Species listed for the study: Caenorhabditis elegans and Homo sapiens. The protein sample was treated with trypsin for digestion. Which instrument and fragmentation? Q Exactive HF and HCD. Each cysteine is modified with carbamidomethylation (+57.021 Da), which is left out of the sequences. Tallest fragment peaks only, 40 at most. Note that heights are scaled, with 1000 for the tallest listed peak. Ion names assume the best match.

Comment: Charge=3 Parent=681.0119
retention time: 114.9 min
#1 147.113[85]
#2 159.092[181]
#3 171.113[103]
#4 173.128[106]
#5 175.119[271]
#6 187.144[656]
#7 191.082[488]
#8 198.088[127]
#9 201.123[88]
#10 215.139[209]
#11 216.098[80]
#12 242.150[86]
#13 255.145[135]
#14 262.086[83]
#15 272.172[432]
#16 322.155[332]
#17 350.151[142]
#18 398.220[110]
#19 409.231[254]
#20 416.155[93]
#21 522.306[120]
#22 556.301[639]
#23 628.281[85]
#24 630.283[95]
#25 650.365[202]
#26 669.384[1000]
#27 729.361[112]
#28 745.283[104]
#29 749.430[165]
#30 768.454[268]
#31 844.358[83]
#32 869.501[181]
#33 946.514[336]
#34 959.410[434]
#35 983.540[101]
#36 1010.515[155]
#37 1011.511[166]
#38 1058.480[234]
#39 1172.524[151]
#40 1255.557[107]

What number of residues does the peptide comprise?
A total of 17 residues.

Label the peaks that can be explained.
ion	m/z
y1 +R	175.119
y2 +P	272.172
y3 +H	409.231
y4 +F	556.301
y5 +I	669.384
y6 +V	768.454
y7 +T	869.501
y8 +N	983.540
b2 +TL	215.139
b5 +YDH	630.283
b6 +V	729.361
b8 +DD	959.410
b9 +V	1058.480
b10 +N	1172.524
y2-NH3	255.145
b11-H2O	1255.557
b11-H2O^2	628.281
a2	187.144
int. TV-CO	173.128
int. NT-H2O	198.088
int. TV	201.123
int. NT	216.098
int. IFH	398.220
int. YDH	416.155

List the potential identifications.
#1 TLYDHVDDVNTVIFHPR, probability 99%
Probably co-isolated: YWNM[+15.9949]VQAYLR/2 at m/z 680.33, with b2 350.151, y4 522.306, y5 650.365, y6 749.430, y8 1010.515